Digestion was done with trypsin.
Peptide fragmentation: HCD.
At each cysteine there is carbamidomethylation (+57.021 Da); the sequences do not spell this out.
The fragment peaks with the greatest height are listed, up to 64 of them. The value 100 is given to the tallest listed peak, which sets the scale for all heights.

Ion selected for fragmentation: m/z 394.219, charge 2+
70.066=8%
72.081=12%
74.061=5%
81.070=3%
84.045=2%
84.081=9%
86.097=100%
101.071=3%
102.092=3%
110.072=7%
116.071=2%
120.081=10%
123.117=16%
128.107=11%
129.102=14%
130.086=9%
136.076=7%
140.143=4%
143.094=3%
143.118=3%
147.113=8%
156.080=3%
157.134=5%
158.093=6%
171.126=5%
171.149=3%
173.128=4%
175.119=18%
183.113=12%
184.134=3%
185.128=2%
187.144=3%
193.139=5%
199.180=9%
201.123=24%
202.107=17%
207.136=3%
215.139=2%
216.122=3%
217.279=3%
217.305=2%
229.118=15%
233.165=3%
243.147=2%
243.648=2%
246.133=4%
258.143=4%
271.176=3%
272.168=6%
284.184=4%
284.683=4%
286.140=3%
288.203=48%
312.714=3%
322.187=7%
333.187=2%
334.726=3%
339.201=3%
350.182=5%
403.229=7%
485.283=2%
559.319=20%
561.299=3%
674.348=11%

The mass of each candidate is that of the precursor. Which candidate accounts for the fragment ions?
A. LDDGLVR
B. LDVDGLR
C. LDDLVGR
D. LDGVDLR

D, that is, LDGVDLR.

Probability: 0.95
Interpreted peaks: 72.081 is imm. V | 86.097 is imm. L/I | 158.093 is y1-NH3 | 175.119 is y1 | 201.123 is a2 | 229.118 is b2 | 258.143 is a3 | 271.176 is y2-NH3 | 286.140 is b3 | 288.203 is y2 | 403.229 is y3 | 559.319 is y5 | 674.348 is y6